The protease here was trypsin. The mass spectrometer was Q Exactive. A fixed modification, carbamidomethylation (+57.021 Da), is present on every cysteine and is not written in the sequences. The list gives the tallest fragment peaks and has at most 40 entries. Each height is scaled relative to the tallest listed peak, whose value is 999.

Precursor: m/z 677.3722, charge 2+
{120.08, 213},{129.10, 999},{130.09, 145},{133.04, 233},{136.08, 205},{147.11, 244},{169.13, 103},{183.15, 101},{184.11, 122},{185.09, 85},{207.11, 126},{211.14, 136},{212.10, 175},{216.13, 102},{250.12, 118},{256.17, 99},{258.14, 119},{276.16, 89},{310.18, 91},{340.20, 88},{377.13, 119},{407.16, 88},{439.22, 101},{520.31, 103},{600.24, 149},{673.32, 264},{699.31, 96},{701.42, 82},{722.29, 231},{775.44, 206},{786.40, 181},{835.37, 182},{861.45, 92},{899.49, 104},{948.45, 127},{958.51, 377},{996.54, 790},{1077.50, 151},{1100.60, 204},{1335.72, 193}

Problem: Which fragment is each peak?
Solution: 147.11 is y1 | 276.16 is y2 | 439.22 is y3 | 673.32 is y5 | 786.40 is y6 | 899.49 is y7 | 996.54 is y8 | 129.10 is y1-18 | 130.09 is y1-17 | 258.14 is y2-18 | 212.10 is b2-18 | 340.20 is b3-18 | 120.08 is Imm-F | 136.08 is Imm-Y

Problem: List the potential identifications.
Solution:
1. QTKPLISFYEK (prob. 0.99)

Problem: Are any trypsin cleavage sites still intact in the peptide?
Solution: No missed sites.